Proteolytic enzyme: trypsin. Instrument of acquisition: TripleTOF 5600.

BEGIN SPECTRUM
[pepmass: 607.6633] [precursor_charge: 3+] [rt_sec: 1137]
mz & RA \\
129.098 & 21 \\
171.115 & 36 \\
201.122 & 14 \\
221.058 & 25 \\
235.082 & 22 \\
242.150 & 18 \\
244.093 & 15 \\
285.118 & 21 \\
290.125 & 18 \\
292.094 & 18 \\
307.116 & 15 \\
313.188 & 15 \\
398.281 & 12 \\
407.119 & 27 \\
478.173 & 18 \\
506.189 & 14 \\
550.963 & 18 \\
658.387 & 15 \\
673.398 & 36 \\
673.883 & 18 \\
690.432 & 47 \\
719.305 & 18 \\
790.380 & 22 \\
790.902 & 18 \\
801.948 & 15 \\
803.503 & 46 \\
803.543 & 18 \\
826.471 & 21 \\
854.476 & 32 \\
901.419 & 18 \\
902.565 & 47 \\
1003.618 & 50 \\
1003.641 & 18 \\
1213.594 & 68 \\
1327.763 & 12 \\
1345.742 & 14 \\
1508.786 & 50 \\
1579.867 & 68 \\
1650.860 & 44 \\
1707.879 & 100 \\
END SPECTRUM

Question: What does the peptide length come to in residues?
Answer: Its length is 18 residues.

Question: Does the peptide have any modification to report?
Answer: Yes: dioxidation on M5.

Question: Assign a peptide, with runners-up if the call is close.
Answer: LGAAM(diox)GADVTVLSQSLKK - 0.90

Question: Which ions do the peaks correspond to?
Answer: 171.115 b2; 201.122 int. VT; 221.058 int. M(diox)G; 242.150 b3; 244.093 int. GAD; 313.188 b4; 550.963 y16+++; 673.398 y13++; 719.305 b8; 803.503 y7; 901.419 b10-H2O; 902.565 y8; 1003.618 y9; 1327.763 y13-H2O; 1345.742 y13; 1508.786 y14; 1579.867 y15; 1650.860 y16; 1707.879 y17